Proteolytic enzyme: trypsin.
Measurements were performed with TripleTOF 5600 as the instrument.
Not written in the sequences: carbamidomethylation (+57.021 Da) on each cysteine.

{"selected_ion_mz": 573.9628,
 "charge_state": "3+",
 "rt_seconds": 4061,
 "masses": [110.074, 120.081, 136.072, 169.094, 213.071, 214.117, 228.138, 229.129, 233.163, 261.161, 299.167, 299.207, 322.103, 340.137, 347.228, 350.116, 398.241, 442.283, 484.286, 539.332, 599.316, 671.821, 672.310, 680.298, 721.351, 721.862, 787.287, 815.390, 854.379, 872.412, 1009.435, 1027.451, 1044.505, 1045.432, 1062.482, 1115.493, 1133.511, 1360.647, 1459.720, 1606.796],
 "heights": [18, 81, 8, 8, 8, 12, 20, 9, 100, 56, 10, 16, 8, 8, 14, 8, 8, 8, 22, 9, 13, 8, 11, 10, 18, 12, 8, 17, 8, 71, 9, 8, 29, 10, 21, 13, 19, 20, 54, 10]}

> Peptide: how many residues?
16 residues in total.

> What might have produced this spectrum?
{"LFVGGLAW[+3.9949]GTDDHSLK": 0.90}

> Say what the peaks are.
110.07 is Imm-H; 120.08 is Imm-F; 214.12 is int. VGG; 233.16 is a2; 261.16 is b2; 347.23 is y3; 484.29 is y4; 599.32 is y5; 671.82 is y13-H2O^2+; 672.31 is y13-NH3^2+; 721.35 is y14-H2O^2+; 815.39 is y7; 872.41 is y8; 1062.48 is y9; 1133.51 is y10; 1360.65 is y13; 1459.72 is y14; 1606.80 is y15

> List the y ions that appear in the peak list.
y3, y4, y5, y7, y8, y9, y10, y13, y14 and y15.

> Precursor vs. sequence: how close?
Calculated m/z: 573.9615; error: +2.2 ppm.